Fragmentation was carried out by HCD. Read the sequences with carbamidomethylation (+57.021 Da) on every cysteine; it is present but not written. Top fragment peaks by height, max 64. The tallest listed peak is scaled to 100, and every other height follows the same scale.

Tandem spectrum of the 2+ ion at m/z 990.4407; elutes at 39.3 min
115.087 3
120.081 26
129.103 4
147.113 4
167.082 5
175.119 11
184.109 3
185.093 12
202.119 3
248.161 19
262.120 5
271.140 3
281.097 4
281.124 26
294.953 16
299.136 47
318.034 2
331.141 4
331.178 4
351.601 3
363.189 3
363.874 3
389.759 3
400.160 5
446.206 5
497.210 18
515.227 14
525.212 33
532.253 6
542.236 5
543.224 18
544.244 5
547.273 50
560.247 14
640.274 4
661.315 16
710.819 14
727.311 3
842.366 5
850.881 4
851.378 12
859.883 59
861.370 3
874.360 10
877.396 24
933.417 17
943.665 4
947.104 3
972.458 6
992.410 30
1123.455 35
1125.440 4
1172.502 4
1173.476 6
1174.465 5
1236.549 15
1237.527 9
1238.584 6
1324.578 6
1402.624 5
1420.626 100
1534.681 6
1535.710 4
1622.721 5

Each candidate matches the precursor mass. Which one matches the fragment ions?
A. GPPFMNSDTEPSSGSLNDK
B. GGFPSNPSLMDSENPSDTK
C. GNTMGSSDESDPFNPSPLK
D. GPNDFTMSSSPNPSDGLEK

GGFPSNPSLMDSENPSDTK (B). Matching b and y ions: 2 for A, 17 for B, 1 for C and 1 for D.

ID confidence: 0.99
Peak assignments: [(120.081, "Imm-F"), (129.103, "y1-H2O"), (147.113, "y1"), (167.082, "internal PS-H2O"), (185.093, "internal PS"), (248.161, "y2"), (262.120, "b3"), (281.124, "internal PSN-H2O"), (299.136, "internal PSN"), (363.189, "y3"), (446.206, "b5"), (532.253, "a6"), (542.236, "b6-H2O"), (543.224, "b6-NH3"), (544.244, "internal PSLMD"), (547.273, "y5"), (560.247, "b6"), (640.274, "b7-NH3"), (661.315, "y6"), (710.819, "y13 2+"), (727.311, "b8-NH3"), (850.881, "y16-H2O 2+"), (851.378, "y16-NH3 2+"), (859.883, "y16 2+"), (877.396, "y8"), (933.417, "y17 2+"), (992.410, "y9"), (1123.455, "y10"), (1172.502, "b12-H2O"), (1173.476, "b12-NH3"), (1236.549, "y11"), (1402.624, "y13-H2O"), (1420.626, "y13"), (1534.681, "y14")]